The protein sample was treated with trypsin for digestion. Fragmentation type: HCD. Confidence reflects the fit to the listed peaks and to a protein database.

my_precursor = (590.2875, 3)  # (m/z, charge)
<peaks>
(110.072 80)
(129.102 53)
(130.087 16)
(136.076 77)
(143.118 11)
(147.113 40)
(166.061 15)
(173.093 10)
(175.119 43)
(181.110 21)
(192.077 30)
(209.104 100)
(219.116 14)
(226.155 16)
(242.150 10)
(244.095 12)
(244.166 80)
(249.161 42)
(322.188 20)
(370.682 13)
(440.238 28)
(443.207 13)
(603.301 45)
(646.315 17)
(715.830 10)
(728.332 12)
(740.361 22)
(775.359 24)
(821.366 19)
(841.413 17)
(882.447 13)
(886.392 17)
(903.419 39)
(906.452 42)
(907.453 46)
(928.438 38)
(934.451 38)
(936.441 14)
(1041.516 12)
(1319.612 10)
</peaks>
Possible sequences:
#1 AHIQDYISTHYGAHR [99%]
Mods: none | Calculated monoisotopic mass: 1767.8441 Da | Precursor error: -1.9 ppm | Matched intensity: 48% | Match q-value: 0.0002 | Neutral mass: 1767.841 Da | Order taken from the database: A1-H2, D5-Y6, G12-H14
Peaks accounted for: 175.119 = y1 +R; 440.238 = y4 +GAH; 603.301 = y5 +Y; 740.361 = y6 +H; 370.682 = y6^2; 1041.516 = y9 +IST; 1319.612 = y11 +DY; 209.104 = b2 +AH; 322.188 = b3 +I; 728.332 = b6 +QDY; 841.413 = b7 +I; 928.438 = b8 +S; 715.830 = y12-NH3^2; 181.110 = a2; 242.150 = int IQ; 244.095 = int QD; 110.072 = imm. H; 136.076 = imm. Y